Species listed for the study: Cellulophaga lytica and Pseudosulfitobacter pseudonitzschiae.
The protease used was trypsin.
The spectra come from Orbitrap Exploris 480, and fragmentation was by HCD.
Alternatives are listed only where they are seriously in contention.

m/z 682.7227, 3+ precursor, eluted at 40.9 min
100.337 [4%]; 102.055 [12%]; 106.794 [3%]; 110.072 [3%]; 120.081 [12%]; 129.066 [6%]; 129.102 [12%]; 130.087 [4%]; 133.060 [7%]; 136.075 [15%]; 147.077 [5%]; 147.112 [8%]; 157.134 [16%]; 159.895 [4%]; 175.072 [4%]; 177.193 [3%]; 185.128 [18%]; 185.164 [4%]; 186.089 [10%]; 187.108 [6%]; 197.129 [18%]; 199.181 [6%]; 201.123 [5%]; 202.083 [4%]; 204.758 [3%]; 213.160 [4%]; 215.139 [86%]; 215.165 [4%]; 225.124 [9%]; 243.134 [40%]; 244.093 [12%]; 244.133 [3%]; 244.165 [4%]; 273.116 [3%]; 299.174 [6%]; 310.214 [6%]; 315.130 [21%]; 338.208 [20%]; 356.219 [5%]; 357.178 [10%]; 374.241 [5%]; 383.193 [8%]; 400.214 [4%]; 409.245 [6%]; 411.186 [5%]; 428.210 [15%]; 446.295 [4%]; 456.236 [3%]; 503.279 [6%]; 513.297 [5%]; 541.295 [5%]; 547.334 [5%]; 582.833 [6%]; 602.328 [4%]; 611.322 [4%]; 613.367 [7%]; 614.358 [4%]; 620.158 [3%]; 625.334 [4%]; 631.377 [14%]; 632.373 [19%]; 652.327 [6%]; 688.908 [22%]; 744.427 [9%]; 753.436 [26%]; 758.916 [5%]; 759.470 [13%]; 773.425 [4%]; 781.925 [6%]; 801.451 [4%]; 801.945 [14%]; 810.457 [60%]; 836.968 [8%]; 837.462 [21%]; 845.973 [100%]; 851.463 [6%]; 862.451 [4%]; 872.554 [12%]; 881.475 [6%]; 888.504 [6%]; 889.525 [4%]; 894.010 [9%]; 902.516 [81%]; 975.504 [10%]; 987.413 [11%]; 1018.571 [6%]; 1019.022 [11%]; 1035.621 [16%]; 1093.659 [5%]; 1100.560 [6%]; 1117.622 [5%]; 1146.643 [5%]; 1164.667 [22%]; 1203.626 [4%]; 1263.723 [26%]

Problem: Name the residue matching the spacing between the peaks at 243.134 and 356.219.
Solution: The spacing of 113.085 matches leucine or isoleucine (L/I), whose residue mass is 113.084.

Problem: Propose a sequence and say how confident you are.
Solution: EIIANEIVEYLKKENLK (99%)

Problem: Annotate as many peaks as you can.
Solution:
a1 102.055
y1-H2O 129.102
y1-NH3 130.087
imm. Y 136.075
y1 147.112
int(IA-CO) 157.134
int(IA) 185.128
int(IV-CO) 185.164
int(AN) 186.089
int(IV) 213.160
a2 215.139
b2-H2O 225.124
b2 243.134
int(NE) 244.093
int(ANE) 315.130
b3-H2O 338.208
b3 356.219
int(NEI) 357.178
y3 374.241
b4-H2O 409.245
y4 503.279
b5 541.295
y9++ 582.833
y5-H2O 613.367
y5-NH3 614.358
y5 631.377
y10++ 632.373
b6-H2O 652.327
y11++ 688.908
y12-H2O++ 744.427
y12++ 753.436
y6 759.470
y13-H2O++ 801.451
y13-NH3++ 801.945
y13++ 810.457
b14++ 836.968
y14-NH3++ 837.462
y14++ 845.973
y7 872.554
y15-NH3++ 894.010
y15++ 902.516
y8 1035.621
y9-H2O 1146.643
y9 1164.667
y10 1263.723